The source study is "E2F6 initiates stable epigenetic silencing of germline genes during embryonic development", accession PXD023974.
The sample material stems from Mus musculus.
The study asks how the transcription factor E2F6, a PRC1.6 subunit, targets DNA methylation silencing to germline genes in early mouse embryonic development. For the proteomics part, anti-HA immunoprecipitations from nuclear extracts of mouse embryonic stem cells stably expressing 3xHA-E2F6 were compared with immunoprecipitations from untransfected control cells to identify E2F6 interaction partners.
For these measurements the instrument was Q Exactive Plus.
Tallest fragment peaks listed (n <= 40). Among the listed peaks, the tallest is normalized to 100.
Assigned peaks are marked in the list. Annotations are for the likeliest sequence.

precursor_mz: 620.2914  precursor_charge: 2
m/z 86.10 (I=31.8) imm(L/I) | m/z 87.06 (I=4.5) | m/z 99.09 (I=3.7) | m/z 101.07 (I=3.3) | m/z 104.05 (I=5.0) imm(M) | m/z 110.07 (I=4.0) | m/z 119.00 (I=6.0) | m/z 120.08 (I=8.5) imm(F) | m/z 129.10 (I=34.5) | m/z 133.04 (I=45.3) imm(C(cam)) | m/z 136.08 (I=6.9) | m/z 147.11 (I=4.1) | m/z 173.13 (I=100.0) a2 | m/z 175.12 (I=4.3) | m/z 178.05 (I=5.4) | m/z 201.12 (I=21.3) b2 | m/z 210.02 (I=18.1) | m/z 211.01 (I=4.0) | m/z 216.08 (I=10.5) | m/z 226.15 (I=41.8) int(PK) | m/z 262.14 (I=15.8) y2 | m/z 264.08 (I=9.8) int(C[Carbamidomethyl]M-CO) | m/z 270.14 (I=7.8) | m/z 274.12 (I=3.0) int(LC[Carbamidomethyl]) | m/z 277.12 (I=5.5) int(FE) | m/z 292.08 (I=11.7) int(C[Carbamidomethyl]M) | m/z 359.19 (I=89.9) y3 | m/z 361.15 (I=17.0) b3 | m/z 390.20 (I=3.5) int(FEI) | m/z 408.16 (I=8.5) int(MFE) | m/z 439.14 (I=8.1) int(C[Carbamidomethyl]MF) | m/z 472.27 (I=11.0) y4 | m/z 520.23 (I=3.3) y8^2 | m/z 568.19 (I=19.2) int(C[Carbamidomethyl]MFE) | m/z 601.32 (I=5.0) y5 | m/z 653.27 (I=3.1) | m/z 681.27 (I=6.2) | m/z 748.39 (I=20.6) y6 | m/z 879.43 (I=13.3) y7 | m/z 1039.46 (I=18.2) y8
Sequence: SLC[Carbamidomethyl]MFEIPKD [confident, 99%]
Formula: C54H86N12O17S2 | Calculated monoisotopic mass: 1238.5675 Da | Precursor mass error: +0.6 ppm | Matched intensity: 80% | Bond coverage: 7 of 9 | Source protein: Mediator of RNA polymerase II transcription subunit 9 (Med9, Q8VCS6) | Location: 133-142 | Measured neutral mass: 1238.568 Da | Residues whose order the peaks leave open: S1-L2, K9-D10